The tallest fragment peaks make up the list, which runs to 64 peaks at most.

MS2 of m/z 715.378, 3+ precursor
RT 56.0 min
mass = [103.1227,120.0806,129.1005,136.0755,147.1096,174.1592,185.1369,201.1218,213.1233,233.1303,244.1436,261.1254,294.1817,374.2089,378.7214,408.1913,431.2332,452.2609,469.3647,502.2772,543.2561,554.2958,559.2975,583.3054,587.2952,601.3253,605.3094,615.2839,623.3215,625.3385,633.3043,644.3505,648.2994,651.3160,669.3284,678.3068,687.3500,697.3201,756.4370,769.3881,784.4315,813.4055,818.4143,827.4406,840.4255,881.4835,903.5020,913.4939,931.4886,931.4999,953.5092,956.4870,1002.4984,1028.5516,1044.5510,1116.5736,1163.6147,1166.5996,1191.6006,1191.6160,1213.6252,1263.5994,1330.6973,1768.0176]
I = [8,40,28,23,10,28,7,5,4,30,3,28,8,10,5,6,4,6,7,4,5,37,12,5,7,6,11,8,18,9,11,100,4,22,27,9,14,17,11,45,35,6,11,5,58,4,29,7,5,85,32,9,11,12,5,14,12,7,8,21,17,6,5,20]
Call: IGRQESLFPYLAGSAPYFK 99%
Molecular formula: C102H150N24O27
Calculated mass: 2143.1102 Da
Matched intensity: 56%
Bonds covered: 9 of 18
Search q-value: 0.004
Order not shown by the fragments: I1-L7, G13-S14, P16-Y17, F18-K19
Labelled peaks: 120.0806 = immonium F; 129.1005 = y1-18; 136.0755 = immonium Y; 201.1218 = int SL; 233.1303 = int PY-28; 261.1254 = int PY; 294.1817 = y2; 374.2089 = int PYL; 408.1913 = int FPY; 554.2958 = y4; 625.3385 = y5; 756.4370 = a7; 769.3881 = y7; 784.4315 = b7; 840.4255 = y8; 903.5020 = a8; 913.4939 = b8-18; 931.4999 = b8; 953.5092 = y9; 1028.5516 = b9; 1116.5736 = y10; 1163.6147 = a10; 1191.6160 = b10; 1213.6252 = y11

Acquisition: Protease for the digest: trypsin.